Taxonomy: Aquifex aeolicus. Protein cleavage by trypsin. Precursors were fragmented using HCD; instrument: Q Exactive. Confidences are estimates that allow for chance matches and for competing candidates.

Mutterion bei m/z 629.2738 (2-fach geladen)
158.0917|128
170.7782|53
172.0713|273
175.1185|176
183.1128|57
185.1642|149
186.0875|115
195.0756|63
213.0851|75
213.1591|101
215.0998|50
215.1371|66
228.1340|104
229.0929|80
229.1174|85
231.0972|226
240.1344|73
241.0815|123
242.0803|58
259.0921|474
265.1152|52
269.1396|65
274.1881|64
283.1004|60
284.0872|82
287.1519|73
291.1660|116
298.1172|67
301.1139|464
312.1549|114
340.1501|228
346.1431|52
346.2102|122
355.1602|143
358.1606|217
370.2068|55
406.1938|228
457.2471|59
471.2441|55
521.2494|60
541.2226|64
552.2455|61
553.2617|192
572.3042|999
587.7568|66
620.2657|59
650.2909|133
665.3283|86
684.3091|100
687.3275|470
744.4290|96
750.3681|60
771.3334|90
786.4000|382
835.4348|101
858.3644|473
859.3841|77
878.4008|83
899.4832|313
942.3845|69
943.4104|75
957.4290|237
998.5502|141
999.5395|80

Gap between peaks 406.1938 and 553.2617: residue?
The observed gap, 147.0679, agrees with the residue mass of phenylalanine (F), 147.0684.

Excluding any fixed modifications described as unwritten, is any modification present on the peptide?
Affirmative: deamidation on N9.

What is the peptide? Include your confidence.
NGEVSSMFN[Deamidated]GSK [very high]

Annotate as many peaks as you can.
b2 172.0713 | b3-H2O 283.1004 | b3-NH3 284.0872 | y3 291.1660 | b3 301.1139 | y4 406.1938 | y5 553.2617 | precursor-H2O++ 620.2657 | y7 771.3334 | y8 858.3644 | y9 957.4290

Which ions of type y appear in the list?
y3, y4, y5, y7, y8 and y9.

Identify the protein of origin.
Ni/Fe hydrogenase B-type cytochrome subunit (hoxZ, O66896), residues 204 to 215.

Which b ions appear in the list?
b2 and b3.